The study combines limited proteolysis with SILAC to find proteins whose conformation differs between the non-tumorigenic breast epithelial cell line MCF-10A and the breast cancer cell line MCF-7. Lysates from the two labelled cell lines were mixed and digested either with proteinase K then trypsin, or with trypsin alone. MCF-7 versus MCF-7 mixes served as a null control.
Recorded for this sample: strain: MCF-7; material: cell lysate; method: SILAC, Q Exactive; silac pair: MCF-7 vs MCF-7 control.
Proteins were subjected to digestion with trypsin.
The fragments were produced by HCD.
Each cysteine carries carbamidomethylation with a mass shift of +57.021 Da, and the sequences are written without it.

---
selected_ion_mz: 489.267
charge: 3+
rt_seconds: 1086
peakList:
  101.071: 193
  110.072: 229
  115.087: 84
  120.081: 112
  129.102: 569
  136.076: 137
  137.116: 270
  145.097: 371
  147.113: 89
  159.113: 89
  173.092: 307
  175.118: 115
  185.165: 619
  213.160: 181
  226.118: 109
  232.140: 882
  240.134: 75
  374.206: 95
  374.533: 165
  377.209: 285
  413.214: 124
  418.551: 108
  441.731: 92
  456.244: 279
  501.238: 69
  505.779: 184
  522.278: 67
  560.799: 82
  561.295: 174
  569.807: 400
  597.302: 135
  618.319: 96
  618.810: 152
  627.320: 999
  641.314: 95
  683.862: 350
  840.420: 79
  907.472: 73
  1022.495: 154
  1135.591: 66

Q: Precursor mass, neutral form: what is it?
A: 1464.779 Da, calculated as (m/z − 1.00728) × 3.

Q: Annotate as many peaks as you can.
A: y10++ 627.320, y2 232.140, a2 185.165, y9++ 569.807, y11++ 683.862, y6++ 377.209, b4 456.244, imm. H 110.072, imm. Q 101.071, y8++ 505.779, b2 213.160, y9-NH3++ 561.295, y10-NH3++ 618.810, y1 175.118, y10+++ 418.551, y10-H2O++ 618.319, y7++ 441.731, y9-H2O++ 560.799, int HRLD 522.278

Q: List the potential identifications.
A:
  VLDQKEHRLDGR	0.99